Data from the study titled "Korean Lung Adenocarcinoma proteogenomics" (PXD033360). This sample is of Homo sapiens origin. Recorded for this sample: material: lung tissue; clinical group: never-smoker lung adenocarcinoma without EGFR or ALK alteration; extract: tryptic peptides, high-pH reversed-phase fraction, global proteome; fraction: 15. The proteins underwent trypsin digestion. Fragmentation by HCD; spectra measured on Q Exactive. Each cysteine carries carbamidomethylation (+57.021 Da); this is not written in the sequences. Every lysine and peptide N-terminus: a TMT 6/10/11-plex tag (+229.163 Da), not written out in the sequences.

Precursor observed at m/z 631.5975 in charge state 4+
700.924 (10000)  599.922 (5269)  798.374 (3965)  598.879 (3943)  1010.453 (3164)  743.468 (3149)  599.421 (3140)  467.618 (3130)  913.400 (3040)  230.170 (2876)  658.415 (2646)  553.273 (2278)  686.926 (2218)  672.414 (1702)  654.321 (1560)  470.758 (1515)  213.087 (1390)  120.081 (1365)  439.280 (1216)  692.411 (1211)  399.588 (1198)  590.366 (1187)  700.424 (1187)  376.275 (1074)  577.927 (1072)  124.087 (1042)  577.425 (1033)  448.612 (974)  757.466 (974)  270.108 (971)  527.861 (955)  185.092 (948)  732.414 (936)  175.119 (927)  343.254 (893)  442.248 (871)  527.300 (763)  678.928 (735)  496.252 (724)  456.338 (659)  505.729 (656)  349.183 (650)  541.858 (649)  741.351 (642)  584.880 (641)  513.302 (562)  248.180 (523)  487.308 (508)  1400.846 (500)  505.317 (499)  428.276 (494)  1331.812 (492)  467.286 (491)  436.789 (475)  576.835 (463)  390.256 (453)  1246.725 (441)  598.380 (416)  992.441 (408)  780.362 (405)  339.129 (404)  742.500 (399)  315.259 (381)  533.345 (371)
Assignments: 175.12 -> y1 +R | 349.18 -> y3 +SS | 496.25 -> y4 +F | 553.27 -> y5 +G | 654.32 -> y6 +T | 741.35 -> y7 +S | 798.37 -> y8 +G | 913.40 -> y9 +D | 1010.45 -> y10 +P | 505.73 -> y10^2 | 436.79 -> b3^2 +KRE | 541.86 -> b5^2 +PL | 598.88 -> b6^2 +N | 399.59 -> b6^3 | 672.41 -> b7^2 +F | 448.61 -> b7^3 | 1400.85 -> b8 +G | 700.92 -> b8^2 | 467.62 -> b8^3 | 757.47 -> b9^2 +I | 505.32 -> b9^3 | 780.36 -> y8-H2O | 992.44 -> y10-H2O | 428.28 -> b3-NH3^2 | 533.35 -> b5-NH3^2 | 590.37 -> b6-NH3^2 | 692.41 -> b8-NH3^2 | 185.09 -> int PD-CO | 213.09 -> int PD | 270.11 -> int PDG | 120.08 -> imm. F | 230.17 -> intact tag
Peptide: KREPLNFGIPDGSTGFSSR 99%
Chemical formula: C106[13C]8H181N29[15N]2O33
Calculated mass: 2522.3647 Da
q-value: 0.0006
Protein: Receptor-binding cancer antigen expressed on SiSo cells (EBAG9, O00559)